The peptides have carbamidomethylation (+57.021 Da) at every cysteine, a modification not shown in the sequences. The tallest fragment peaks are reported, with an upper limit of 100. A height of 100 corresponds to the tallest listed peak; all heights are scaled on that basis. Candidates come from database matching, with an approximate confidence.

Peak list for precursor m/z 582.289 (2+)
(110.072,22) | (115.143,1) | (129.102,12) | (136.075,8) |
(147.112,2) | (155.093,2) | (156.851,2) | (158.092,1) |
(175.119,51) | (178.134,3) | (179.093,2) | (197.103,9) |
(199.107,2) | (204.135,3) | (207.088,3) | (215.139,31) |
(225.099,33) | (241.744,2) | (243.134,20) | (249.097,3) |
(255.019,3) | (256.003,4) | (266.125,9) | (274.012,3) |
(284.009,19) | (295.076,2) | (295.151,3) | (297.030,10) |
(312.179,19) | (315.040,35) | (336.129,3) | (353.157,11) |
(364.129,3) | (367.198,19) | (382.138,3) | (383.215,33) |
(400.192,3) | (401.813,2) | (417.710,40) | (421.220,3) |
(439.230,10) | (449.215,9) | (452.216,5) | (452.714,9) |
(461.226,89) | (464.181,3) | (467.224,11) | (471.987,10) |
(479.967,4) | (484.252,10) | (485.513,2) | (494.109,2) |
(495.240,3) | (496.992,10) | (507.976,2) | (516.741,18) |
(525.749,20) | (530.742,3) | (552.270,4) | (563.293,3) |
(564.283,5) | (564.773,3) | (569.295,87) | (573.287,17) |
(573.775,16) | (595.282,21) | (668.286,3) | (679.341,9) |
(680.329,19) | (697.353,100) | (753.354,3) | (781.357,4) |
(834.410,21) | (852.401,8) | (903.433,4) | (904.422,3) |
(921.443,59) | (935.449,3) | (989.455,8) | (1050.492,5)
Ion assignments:
697.35 → y(5)
461.23 → y(7)++
569.30 → y(4)
921.44 → y(7)
175.12 → y(1)
417.71 → y(6)++
383.22 → y(3)
225.10 → SH internal
215.14 → a(2)
110.07 → immonium H
834.41 → y(6)
595.28 → b(5)
525.75 → y(8)++
243.13 → b(2)
312.18 → y(2)
680.33 → y(5)-NH3
516.74 → y(8)-H2O++
573.29 → p-H2O++
573.78 → p-NH3++
353.16 → SHQ internal
467.22 → b(4)
439.23 → a(4)
452.71 → y(7)-NH3++
197.10 → SH-CO internal
449.22 → b(4)-H2O
266.13 → HQ internal
989.46 → b(8)
852.40 → b(7)
452.22 → y(7)-H2O++
1050.49 → y(8)
903.43 → y(7)-H2O
552.27 → y(4)-NH3
781.36 → b(6)
904.42 → y(7)-NH3
295.15 → y(2)-NH3
207.09 → SH-H2O internal
158.09 → y(1)-NH3
Best candidate: LESHQWAHR (very strong, 99%)
Modifications: none; Formula: C51H74N18O14; Calculated monoisotopic mass: 1162.5632 Da; Cleavages seen: 8 of 8; Protein match: Desert hedgehog protein (DHH, O43323); Species: Homo sapiens; Observed mass: 1162.563 Da; Order not shown by the fragments: none

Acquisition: The material is from Homo sapiens. Method used for fragmentation: HCD.